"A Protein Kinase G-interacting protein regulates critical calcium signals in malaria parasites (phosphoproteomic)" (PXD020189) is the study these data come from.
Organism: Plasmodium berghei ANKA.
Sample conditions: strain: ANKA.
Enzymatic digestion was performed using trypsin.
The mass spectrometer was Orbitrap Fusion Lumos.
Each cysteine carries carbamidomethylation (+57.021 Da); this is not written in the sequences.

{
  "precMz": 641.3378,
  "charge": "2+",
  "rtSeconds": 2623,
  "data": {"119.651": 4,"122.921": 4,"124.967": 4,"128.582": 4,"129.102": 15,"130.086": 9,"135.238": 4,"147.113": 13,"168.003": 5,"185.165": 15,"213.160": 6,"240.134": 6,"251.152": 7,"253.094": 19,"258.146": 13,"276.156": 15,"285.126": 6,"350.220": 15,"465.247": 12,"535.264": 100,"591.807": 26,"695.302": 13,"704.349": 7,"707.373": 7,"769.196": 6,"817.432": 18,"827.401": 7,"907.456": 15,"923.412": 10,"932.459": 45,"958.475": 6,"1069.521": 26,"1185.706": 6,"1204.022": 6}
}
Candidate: VLHDLEEAVEK
Assignment confidence: secure, 99%
Calculated mass: 1280.6612 Da
Precursor mass error: -0.1 ppm
Matched intensity: 81%
Backbone bonds with an ion: 9 of 10
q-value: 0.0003
Protein: Glideosome-associated connector (PBANKA_1137800, A0A509APX7)
Assignments: {"y1-H2O": 129.102, "y1-NH3": 130.086, "y1": 147.113, "a2": 185.165, "b2": 213.160, "internal LH": 251.152, "internal HD": 253.094, "y2-H2O": 258.146, "y2": 276.156, "b3": 350.220, "b4": 465.247, "y9++": 535.264, "y10++": 591.807, "y6": 704.349, "b6": 707.373, "y7": 817.432, "b8": 907.456, "y8": 932.459, "y9": 1069.521}